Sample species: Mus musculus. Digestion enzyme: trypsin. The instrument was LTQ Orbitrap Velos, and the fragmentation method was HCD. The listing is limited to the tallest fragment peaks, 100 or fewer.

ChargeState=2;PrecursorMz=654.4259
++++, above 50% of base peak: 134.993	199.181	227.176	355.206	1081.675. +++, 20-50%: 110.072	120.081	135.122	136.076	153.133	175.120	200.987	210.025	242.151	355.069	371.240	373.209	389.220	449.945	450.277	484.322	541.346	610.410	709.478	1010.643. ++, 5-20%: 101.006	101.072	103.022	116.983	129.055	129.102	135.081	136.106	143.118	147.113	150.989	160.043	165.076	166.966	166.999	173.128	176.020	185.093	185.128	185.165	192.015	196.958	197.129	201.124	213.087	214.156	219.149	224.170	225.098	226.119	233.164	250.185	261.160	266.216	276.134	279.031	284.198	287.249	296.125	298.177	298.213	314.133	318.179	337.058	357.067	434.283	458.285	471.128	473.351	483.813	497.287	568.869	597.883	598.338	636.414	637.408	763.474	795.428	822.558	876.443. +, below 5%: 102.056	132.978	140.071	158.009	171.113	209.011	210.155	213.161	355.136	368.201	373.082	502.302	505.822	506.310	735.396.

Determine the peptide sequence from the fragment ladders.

The 2+ precursor at m/z 654.4259 corresponds to a neutral mass of 1306.837 Da.

y series, read from the C-terminus, beginning at water plus a proton (19.018):
y1 153.133: +134.115 = K(+6.02)
y2 287.249: +134.116 = K(+6.02)
y4 473.351: +186.102 = a mass that would fit S + V
y5 610.410: +137.059 = H
y6 709.478: +99.068 = V
y7 822.558: +113.080 = L/I
y9 1010.643: +188.085 = a mass that would fit S + T
y10 1081.675: +71.032 = A
From the last y ion to the intact peptide (MH+): 226.17 = tentatively L/I + L/I

We read the b series from the N-terminus, starting from a proton (1.007):
b2 227.176: +226.169 = tentatively L/I + L/I
b3 298.213: +71.037 = A

Result: {226.169}A{188.085}LVH{186.102}K(+6)K(+6), incomplete where a mass is shown. I and L are not distinguished.

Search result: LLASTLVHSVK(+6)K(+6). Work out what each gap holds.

Gap 226.169 -> LL (226.168)
Gap 188.085 -> ST (188.080)
Gap 186.102 -> SV (186.100)
Its calculated mass is 1306.838 Da, and the precursor gives 1306.837.

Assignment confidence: firm
What each peak is: 110.072 = imm H, 135.122 = y1-H2O, 136.106 = y1-NH3, 153.133 = y1, 199.181 = a2, 227.176 = b2, 287.249 = y2, 298.213 = b3, 373.209 = internal LAST, 458.285 = internal HSVK(+6), 473.351 = y4, 502.302 = b10-H2O²⁺, 505.822 = y9²⁺, 541.346 = y10²⁺, 597.883 = y11²⁺, 610.410 = y5, 709.478 = y6, 822.558 = y7, 1010.643 = y9, 1081.675 = y10